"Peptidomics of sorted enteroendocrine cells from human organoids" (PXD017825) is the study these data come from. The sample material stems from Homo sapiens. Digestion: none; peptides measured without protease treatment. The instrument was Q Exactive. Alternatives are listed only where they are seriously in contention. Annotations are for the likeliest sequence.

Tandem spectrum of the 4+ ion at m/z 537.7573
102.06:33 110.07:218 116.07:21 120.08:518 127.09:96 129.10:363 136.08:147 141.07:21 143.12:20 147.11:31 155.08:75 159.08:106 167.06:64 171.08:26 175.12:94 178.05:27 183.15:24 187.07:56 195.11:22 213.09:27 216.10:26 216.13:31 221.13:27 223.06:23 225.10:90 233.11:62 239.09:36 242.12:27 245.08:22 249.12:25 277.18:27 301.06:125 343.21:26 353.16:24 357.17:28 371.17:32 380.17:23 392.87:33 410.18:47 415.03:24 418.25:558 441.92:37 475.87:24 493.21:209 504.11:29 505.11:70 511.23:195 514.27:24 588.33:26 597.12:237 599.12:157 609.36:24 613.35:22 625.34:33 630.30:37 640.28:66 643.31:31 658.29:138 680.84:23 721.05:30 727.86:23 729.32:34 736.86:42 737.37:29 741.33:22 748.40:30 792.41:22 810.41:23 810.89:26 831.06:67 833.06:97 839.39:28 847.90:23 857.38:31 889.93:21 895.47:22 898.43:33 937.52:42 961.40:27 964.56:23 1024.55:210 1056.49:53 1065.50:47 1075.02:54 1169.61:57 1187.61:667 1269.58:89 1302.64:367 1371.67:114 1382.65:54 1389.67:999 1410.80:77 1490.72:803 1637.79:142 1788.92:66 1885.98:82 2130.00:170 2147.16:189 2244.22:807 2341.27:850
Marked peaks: {"y1 +R": 175.12, "y3 +SR": 418.25, "y7": 937.52, "y8 +S": 1024.55, "y9 +Y": 1187.61, "y10 +D": 1302.64, "y11 +S": 1389.67, "y12 +T": 1490.72, "y13 +F": 1637.79, "y15^2 +GT": 898.43, "b2 +HS": 225.10, "b3 +Q": 353.16, "b4 +G": 410.18, "b5 +T": 511.23, "b6 +F": 658.29, "b7^2 +T": 380.17, "b9 +SD": 961.40, "y9-H2O": 1169.61, "y10-NH3^2": 643.31, "y11-H2O": 1371.67, "y12-H2O^2": 736.86, "y13-NH3^2": 810.89, "b5-H2O": 493.21, "b6-H2O": 640.28, "b7-H2O": 741.33, "b7-H2O^2": 371.17, "a6": 630.30, "internal-GT-H2O": 141.07, "internal-GT": 159.08, "internal-SQ": 216.10, "internal-SK": 216.13, "internal-TF-CO": 221.13, "internal-TF": 249.12, "immonium H": 110.07, "immonium F": 120.08, "immonium Y": 136.08}
Rank 1: HSQGTFTSDYSKYLDSRR
Confidence: high, 99%
PTMs: none | Molecular formula: C92H138N28O32 | Backbone bonds with an ion: 12 of 17 | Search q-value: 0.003 | Source protein: Pro-glucagon (GCG, P01275) | Precursor neutral mass: 2147.000 Da